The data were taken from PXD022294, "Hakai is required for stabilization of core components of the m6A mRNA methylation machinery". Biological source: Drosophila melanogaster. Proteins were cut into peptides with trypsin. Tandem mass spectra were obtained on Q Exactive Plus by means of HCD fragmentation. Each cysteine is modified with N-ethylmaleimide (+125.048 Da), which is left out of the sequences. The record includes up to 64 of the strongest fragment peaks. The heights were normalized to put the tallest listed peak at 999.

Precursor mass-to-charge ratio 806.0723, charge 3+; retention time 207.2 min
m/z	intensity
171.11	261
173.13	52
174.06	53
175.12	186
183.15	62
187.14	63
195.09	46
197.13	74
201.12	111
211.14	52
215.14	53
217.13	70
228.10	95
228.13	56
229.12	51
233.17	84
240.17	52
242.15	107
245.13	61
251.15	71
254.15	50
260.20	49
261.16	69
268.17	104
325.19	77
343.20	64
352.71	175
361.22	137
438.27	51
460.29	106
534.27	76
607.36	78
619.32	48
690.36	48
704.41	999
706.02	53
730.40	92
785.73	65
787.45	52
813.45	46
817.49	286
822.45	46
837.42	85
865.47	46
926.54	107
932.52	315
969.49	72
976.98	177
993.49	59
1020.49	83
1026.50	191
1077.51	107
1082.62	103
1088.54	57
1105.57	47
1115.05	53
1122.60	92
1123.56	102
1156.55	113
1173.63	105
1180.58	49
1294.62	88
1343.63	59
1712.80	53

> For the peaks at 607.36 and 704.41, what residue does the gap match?
The gap amounts to 97.05; the matching residue is proline (P) at residue mass 97.05.

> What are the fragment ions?
175.12 y1, 361.22 y3, 460.29 y4, 607.36 y5, 704.41 y6, 352.71 y6 2+, 817.49 y7, 932.52 y8, 1122.60 y9, 171.11 b2, 242.15 b3, 343.20 b4, 969.49 b9, 1026.50 b10, 1123.56 b11, 1180.58 b12, 1294.62 b13, 1712.80 b16, 1105.57 y9-NH3, 1115.05 y20-NH3 2+, 325.19 b4-H2O, 438.27 b5-H2O, 837.42 b8-NH3, 183.15 internal LP-CO, 187.14 internal TI-CO, 197.13 internal TI-H2O, 201.12 internal DL-CO, 211.14 internal LP, 215.14 internal TI, 217.13 internal PF-CO, 229.12 internal DL, 233.17 internal IF-CO, 245.13 internal PF, 261.16 internal IF

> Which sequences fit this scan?
AVATIFHNDGPGNW[+3.9949]DLPFVSVR (confidence 90%)

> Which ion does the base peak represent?
Identity of m/z 704.41: y6 - the last 6 residues (PFVSVR), charge 1+.

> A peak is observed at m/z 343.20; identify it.
Peak m/z 343.20 -> b4: the first 4 residues (AVAT), charge 1+.